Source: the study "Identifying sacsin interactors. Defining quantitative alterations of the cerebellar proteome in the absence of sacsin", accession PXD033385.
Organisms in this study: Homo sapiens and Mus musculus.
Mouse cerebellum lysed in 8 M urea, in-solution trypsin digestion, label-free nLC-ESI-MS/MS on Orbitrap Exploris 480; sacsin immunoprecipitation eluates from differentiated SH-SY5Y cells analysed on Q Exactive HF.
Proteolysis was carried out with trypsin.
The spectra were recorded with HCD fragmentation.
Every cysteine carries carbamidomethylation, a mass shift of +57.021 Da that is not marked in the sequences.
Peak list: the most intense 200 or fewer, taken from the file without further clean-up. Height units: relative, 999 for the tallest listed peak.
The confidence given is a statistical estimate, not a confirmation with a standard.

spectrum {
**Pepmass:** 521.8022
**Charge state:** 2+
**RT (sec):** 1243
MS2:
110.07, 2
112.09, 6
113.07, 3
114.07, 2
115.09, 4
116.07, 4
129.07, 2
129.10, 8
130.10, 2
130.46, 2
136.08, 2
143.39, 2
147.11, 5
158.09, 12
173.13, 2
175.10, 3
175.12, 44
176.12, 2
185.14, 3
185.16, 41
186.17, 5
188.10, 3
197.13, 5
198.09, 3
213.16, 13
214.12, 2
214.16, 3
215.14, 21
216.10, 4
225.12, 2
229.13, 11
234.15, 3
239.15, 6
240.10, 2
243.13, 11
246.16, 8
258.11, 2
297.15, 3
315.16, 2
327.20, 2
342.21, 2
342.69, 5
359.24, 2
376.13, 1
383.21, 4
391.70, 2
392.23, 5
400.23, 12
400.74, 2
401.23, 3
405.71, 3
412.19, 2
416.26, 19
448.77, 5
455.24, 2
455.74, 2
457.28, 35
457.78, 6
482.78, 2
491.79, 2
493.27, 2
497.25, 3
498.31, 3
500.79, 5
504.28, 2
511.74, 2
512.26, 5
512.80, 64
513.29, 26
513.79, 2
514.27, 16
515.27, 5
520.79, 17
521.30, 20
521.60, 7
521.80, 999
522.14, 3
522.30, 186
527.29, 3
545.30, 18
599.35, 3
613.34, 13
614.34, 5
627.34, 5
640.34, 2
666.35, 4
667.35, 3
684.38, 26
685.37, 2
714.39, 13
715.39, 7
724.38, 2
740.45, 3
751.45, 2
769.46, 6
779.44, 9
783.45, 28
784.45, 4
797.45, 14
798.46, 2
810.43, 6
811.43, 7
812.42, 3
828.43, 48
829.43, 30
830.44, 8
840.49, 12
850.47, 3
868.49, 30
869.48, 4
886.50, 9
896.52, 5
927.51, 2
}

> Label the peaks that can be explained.
ion	m/z
immonium R-NH3	112.09
y1-NH3	158.09
y1	175.12
y1 M+1	176.12
internal LV-CO	185.16
internal LV-CO M+1	186.17
internal LV	213.16
internal LV M+1	214.16
a2	215.14
b2-H2O	225.12
y2-NH3	229.13
b2	243.13
y2	246.16
y3-NH3	342.21
y6-NH3++	342.69
y3	359.24
y7-NH3++	392.23
y7++	400.74
y4	416.26
y8-NH3++	448.77
y8++	457.28
y8++ M+1	457.78
b4	498.31
prec-H2O++	512.80
prec-NH3++	513.29
prec++	521.80
prec++ M+1	522.30
y5-H2O	527.29
y5	545.30
a5	599.35
b5	627.34
b6-H2O	666.35
a7	769.46
b7-H2O	779.44
y7-NH3	783.45
y7-NH3 M+1	784.45
b7	797.45
b7 M+1	798.46
a8	840.49
b8-H2O	850.47
b8	868.49
y8-NH3	896.52

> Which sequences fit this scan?
ELVREGIAR
Assignment confidence: 99%
Not ruled out: none in contention

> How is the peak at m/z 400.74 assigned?
Ion: y7++. m/z: 400.74. Corresponds to the last 7 residues (VREGIAR), charge 2+.